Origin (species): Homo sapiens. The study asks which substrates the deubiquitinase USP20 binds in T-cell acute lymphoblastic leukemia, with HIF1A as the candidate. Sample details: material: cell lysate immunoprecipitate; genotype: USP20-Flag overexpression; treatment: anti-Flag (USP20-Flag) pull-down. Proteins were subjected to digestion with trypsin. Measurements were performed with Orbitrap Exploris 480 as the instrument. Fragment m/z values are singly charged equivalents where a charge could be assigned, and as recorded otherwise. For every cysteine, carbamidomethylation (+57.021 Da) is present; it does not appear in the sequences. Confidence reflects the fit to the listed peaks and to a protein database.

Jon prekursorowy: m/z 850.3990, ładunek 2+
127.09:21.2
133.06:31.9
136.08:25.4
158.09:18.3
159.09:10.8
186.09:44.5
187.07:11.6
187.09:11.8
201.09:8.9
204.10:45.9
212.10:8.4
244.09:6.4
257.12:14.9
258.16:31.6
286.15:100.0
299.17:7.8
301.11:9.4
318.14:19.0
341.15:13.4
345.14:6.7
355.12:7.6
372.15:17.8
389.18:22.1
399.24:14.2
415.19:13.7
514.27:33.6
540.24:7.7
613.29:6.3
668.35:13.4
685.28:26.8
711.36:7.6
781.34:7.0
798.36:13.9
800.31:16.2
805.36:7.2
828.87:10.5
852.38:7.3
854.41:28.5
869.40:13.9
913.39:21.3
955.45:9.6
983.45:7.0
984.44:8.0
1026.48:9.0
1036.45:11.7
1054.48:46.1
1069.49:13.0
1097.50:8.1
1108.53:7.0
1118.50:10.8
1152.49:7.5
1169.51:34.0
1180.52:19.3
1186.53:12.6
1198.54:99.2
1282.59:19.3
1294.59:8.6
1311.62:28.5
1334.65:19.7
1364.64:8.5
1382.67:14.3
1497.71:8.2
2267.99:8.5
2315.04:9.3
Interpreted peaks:
133.06	y1 +N
204.10	y2 +A
318.14	y3 +N
389.18	y4 +A
1186.53	y11
286.15	b2 +VW
399.24	b3 +L
514.27	b4 +D
854.41	b7 +PNE
955.45	b8 +T
1069.49	b9 +N
1198.54	b10 +E
1311.62	b11 +I
1382.67	b12 +A
186.09	y2-H2O
187.07	y2-NH3
301.11	y3-NH3
372.15	y4-NH3
613.29	y6-H2O
1169.51	y11-NH3
1180.52	b10-H2O
1294.59	b11-NH3
1364.64	b12-H2O
258.16	a2
212.10	internal-PN
244.09	internal-NE
257.12	internal-ANA
299.17	internal-IAN
341.15	internal-PNE
345.14	internal-NET
415.19	internal-WLD
685.28	internal-PNETNE
159.09	imm(W)
ID: VWLDPNETNEIANAN
Certainty: 99%
Modified residues: none
Molecular formula: C73H110N20O27
Theoretical neutral mass: 1698.7849 Da
Mass error: -0.9 ppm
Intensity explained: 66%
Backbone bonds with an ion: 11 of 14
Protein match: Large ribosomal subunit protein eL19 (RPL19, P84098)
Precursor neutral mass: 1698.783 Da